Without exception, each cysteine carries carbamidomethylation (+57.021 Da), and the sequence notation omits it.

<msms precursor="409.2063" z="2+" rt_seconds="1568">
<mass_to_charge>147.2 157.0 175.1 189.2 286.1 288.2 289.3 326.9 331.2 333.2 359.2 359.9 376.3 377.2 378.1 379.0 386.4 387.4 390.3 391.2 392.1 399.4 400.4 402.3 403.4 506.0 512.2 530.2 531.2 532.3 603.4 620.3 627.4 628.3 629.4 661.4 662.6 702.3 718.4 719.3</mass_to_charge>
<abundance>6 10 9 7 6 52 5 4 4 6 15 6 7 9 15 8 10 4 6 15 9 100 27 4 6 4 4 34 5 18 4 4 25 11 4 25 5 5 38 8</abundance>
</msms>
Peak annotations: 175.1 y1, 288.2 y2, 532.3 y4, 661.4 y5, 331.2 y5 2+, 718.4 y6, 157.0 b2, 286.1 b3, 530.2 b5, 512.2 b5-H2O, 531.2 b5 13C, 662.6 y5 13C, 719.3 y6 13C
Best match: VGEEDIR, probability 0.99
Modifications: none
Calculated mass: 816.3977 Da
Error: +0.4 ppm
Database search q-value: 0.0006
Protein: Hydroxyethylthiazole kinase (thiM, A0A7W0BZ09)
Protein positions: 254-260
Organism: Thermaerobacillus caldiproteolyticus

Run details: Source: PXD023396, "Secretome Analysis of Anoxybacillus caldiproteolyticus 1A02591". Origin (species): Thermaerobacillus caldiproteolyticus. Secreted proteases of a thermophilic deep-sea hydrothermal vent bacterium were surveyed to understand its role in organic nitrogen degradation. The strain was grown in casein medium and the culture supernatant proteome was analysed in a single run. The sample: strain: 1A02591; material: culture supernatant (secretome); medium: casein medium (0.3% casein, 0.2% yeast extract, artificial seawater, pH 7.5); time: 12 h growth at 55°C; extract: TCA/acetone precipitated proteins, trypsin digest; genome: JAEILW000000000. Proteins were subjected to digestion with trypsin. MS2 spectra: CID, acquired on LTQ Orbitrap Elite. Low-resolution MS/MS; allow 0.5 m/z on fragment masses.